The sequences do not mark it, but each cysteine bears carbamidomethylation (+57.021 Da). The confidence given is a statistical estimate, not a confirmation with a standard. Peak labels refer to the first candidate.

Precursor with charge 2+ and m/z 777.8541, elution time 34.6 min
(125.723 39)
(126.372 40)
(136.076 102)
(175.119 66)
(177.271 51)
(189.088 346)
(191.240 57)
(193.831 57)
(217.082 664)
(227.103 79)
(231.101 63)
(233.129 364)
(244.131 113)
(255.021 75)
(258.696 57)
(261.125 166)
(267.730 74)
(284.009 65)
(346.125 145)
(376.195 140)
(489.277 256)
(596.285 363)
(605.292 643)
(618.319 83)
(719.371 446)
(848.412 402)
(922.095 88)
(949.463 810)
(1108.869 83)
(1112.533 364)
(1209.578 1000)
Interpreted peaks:
175.12	y1
376.20	y3
489.28	y4
618.32	y5
719.37	y6
848.41	y7
949.46	y8
1112.53	y9
1209.58	y10
605.29	y10++
217.08	b2
346.13	b3
596.29	y10-H2O++
189.09	a2
227.10	internal-EP
233.13	internal-PY-CO
261.13	internal-PY
136.08	imm Y
Assignment: SEEPYTETELNSR
Match probability: 0.99
Modified residues: none
Error: +5.9 ppm
Order not shown by the fragments: S1-E2, N11-S12

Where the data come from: The sample analysed here came from Homo sapiens. Fragmentation mode: HCD.